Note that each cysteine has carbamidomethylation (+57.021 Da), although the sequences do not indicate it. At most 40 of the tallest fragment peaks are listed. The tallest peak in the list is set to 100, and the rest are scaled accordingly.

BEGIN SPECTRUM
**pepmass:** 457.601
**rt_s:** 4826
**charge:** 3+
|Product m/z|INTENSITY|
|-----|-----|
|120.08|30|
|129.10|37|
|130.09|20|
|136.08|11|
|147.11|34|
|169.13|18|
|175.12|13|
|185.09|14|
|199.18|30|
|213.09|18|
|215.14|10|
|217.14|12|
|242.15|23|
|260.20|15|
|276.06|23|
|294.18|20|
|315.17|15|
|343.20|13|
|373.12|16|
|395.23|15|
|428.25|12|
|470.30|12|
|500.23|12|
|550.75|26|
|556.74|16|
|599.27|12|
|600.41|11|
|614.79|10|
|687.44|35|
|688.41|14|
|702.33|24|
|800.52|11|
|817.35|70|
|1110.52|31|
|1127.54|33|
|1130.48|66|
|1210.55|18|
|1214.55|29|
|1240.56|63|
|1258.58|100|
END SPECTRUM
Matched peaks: 147.11 y1, 260.20 y2, 600.41 y5, 242.15 b2, 343.20 b3, 129.10 y1-H2O, 130.09 y1-NH3, 470.30 y4-NH3
Putative peptide: IQTLEGEIQVLK 0.90
Mods: none
Monoisotopic mass: 1369.7817 Da
Intensity explained: 17%
Bonds covered: 5 of 11
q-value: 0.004
Neutral mass: 1369.781 Da
Order taken from the database: I1-Q2, L4-E7, I8-V10

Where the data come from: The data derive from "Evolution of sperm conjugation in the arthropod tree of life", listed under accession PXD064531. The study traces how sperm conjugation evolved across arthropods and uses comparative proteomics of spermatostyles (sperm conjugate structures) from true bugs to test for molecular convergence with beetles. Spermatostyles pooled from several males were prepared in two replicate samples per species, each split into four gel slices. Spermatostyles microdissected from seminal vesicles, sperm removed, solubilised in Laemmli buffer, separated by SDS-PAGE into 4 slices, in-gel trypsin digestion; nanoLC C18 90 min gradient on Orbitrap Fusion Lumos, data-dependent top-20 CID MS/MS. Recorded for this sample: organism: Cuerna striata; material: spermatostyles (pooled from several males); extract: SDS-PAGE gel slice, in-gel tryptic digest; fraction: gel slice 4. Peptides were generated by digestion with trypsin. Mass spectrometer: Orbitrap Fusion Lumos.